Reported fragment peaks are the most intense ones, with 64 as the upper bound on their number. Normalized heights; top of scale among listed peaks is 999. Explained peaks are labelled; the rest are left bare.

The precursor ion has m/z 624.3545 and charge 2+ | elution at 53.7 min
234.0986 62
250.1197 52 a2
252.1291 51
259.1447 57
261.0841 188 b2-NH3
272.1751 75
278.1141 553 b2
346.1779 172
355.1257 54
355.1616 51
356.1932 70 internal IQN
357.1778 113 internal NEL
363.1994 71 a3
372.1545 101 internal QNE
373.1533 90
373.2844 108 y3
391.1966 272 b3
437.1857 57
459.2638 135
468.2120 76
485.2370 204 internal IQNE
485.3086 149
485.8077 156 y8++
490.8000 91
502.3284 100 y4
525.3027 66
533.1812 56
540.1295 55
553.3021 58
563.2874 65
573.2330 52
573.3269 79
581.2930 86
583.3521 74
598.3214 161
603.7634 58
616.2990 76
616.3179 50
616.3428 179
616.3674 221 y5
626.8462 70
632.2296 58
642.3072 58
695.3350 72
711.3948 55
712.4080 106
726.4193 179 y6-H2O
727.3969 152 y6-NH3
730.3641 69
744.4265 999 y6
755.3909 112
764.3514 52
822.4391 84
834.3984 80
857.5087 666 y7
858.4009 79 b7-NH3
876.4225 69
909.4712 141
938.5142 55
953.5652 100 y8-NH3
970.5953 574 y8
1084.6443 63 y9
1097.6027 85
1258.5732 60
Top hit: YNIIQNELIK
Assignment confidence: secure, 99%
Mods: none | Monoisotopic mass: 1246.6921 Da | Precursor error: +1.8 ppm | Intensity explained: 59% | Bond coverage: 7 of 9 | Neutral mass: 1246.694 Da | Residues whose order the peaks leave open: L8-K10

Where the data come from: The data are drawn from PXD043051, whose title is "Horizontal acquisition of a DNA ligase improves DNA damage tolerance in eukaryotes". In terms of species, the sample is from Adineta vaga. Experimental condition: material: whole animal soluble protein extract. The digestion used trypsin. Mass spectrometer: timsTOF Pro.